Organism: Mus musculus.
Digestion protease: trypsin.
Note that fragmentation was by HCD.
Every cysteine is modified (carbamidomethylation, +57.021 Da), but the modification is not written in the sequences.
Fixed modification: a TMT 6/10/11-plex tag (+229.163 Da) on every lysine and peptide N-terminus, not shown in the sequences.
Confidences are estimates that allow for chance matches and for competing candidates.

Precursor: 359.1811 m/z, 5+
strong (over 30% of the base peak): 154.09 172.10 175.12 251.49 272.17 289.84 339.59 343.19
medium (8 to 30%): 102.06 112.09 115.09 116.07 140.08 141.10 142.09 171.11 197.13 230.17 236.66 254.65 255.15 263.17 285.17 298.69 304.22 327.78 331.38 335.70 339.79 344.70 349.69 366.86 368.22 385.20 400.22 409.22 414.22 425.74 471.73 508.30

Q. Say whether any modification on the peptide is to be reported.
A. Yes. Mods: phosphorylation on S4.

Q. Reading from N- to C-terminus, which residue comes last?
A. Arginine, written R.

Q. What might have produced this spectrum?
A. GRGS[Phospho]EEDRAPRPR
ID confidence: 0.99

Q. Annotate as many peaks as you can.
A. 289.84: y7^3, 339.59: parent-98^5, 251.49: y6^3, 272.17: y2, 175.12: y1, 298.69: y5^2, 285.17: b4-98^2, 112.09: imm. R-17, 349.69: b5-98^2, 263.17: y4^2, 368.22: y6-17^2, 102.06: imm. E, 230.17: whole tag, 425.74: y7-17^2, 508.30: y4-17, 255.15: y2-17, 339.79: parent-98^5+i, 254.65: y4-17^2, 471.73: b7-98^2, 414.22: b6-98^2

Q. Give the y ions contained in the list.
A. y1, y2, y4, y5, y6 and y7.

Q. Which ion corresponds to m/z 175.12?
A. What appears at m/z 175.12 is y1, namely the last residue (R), charge 1+.

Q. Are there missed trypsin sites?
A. The chain stayed uncut after R2 and R8, which makes 2.